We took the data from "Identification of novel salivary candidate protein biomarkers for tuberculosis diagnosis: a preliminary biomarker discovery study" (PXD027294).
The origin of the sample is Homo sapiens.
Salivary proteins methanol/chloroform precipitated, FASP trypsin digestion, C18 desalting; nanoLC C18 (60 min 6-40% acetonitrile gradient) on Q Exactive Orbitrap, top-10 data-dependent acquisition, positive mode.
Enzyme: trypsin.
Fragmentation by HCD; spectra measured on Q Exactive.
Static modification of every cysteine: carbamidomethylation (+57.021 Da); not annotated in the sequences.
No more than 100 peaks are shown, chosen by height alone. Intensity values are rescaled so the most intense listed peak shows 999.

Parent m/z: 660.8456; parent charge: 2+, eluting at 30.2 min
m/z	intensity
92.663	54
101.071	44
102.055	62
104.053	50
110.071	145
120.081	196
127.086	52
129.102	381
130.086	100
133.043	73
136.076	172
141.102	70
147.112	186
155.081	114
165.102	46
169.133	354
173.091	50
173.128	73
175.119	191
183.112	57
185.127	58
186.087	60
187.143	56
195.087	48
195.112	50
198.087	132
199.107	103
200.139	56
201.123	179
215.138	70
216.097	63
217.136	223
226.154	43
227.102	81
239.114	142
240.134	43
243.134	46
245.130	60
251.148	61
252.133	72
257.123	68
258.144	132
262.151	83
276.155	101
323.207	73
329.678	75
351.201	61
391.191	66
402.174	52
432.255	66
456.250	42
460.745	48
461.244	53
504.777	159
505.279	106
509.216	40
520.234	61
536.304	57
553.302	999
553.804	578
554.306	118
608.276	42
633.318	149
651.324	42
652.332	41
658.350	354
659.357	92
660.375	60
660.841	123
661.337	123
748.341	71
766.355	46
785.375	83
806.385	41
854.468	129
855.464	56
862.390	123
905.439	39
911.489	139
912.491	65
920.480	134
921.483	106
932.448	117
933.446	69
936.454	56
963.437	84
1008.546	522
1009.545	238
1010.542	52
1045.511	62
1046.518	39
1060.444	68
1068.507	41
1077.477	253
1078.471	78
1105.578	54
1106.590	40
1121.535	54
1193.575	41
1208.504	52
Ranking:
1. KAGQAVDDFIEK	99%
PTMs: none | Elemental formula: C58H93N15O20 | Theoretical neutral mass: 1319.6721 Da | Mass error: +3.4 ppm | Intensity explained: 22% | Bond coverage: 9 of 11 | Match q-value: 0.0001 | Precursor neutral mass: 1319.677 Da
Fragment annotation:
| m/z | ion |
|---|---|
| 101.071 | immonium Q |
| 102.055 | immonium E |
| 120.081 | immonium F |
| 129.102 | y(1)-H2O |
| 130.086 | y(1)-NH3 |
| 147.112 | y(1) |
| 183.112 | b(2)-NH3 |
| 200.139 | b(2) |
| 240.134 | b(3)-NH3 |
| 258.144 | y(2)-H2O |
| 276.155 | y(2) |
| 456.250 | b(5) |
| 536.304 | y(4) |
| 633.318 | y(5)-H2O |
| 651.324 | y(5) |
| 660.841 | prec 2+ |
| 661.337 | prec 2+ isotope |
| 748.341 | y(6)-H2O |
| 766.355 | y(6) |
| 785.375 | b(8) |
| 932.448 | b(9) |
| 933.446 | b(9) isotope |
| 936.454 | y(8) |
| 1045.511 | b(10) |
| 1046.518 | b(10) isotope |
| 1121.535 | y(10) |